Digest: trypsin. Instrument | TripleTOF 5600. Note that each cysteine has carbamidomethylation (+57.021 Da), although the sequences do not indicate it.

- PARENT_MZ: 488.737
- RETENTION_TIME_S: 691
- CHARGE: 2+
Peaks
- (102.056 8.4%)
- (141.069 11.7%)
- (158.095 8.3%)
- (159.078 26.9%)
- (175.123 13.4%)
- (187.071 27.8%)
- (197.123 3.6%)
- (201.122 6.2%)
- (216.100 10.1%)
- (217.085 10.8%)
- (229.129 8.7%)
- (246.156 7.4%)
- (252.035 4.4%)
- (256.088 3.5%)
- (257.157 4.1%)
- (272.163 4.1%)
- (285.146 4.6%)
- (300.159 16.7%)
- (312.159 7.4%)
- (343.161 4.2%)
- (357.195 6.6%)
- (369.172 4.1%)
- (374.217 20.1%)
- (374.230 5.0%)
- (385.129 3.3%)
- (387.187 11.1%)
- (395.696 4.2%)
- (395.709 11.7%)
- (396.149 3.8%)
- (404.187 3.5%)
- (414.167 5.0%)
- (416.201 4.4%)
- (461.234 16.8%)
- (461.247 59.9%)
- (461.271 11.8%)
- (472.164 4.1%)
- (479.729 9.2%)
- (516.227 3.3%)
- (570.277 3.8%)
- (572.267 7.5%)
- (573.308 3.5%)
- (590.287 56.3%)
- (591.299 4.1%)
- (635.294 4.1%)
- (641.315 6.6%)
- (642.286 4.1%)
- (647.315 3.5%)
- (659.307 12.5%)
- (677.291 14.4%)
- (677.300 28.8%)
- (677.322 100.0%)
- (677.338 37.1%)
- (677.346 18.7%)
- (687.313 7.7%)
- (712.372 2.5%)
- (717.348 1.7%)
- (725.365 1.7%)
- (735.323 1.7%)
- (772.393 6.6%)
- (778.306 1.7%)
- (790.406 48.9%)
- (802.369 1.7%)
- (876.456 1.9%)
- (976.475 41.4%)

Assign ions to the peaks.
ion	m/z
y1 +R	175.12
y2 +A	246.16
y4 +GA	374.22
y5 +S	461.25
y6 +E	590.29
y7 +S	677.32
y8 +L	790.41
y8^2	395.71
b2 +GE	187.07
b3 +L	300.16
b4 +S	387.19
b5 +E	516.23
b9	802.37
y1-17	158.10
y2-17	229.13
y4-17	357.20
y6-18	572.27
y7-18	659.31
y8-18	772.39
b4-18	369.17
b7-18	642.29
a2	159.08
a3	272.16
prec-18^2	479.73
prec	976.48
internal LS	201.12
internal SGA	216.10
internal SE	217.09
Imm-E	102.06
y6+i	591.30

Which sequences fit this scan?
  GELSESGAAR, very high

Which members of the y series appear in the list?
y1, y2, y4, y5, y6, y7 and y8.